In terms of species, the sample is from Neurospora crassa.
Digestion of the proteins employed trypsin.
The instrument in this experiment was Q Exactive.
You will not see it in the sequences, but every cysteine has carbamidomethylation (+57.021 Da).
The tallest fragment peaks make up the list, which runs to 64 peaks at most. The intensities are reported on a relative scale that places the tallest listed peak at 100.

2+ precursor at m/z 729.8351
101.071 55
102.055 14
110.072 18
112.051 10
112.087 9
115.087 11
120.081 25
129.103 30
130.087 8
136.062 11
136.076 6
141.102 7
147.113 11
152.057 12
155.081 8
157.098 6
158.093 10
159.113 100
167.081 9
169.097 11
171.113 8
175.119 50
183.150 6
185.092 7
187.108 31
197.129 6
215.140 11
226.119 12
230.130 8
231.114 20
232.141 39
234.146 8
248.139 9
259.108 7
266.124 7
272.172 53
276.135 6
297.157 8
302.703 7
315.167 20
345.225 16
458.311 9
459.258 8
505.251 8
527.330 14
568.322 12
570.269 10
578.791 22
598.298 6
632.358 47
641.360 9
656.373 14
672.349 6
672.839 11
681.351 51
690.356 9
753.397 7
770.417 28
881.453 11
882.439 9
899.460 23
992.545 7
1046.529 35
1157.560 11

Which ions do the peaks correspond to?
101.071 → Q immonium
102.055 → E immonium
112.087 → R-NH3 immonium
120.081 → F immonium
158.093 → y1-NH3
159.113 → a2
169.097 → b2-H2O
171.113 → LG internal
175.119 → y1
187.108 → b2
232.141 → y2
248.139 → QF-CO internal
276.135 → QF internal
297.157 → b3-H2O
315.167 → b3
345.225 → y3
458.311 → y4
527.330 → y5-H3PO4
656.373 → y6-H3PO4
770.417 → y7-H3PO4
899.460 → y8-H3PO4
1046.529 → y9-H3PO4

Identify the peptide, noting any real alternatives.
SVQFENES(ph)LLGR
Certainty: 99%

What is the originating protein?
Vacuolar amino acid transporter 1 (NCU06231, Q7SBS4), residues 32 to 43.

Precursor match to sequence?
The m/z calculates to 729.8349, so the error is +0.3 ppm.

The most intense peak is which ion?
The peak at m/z 159.113 comes from a2, that is, the first 2 residues (SV), charge 1+, minus CO.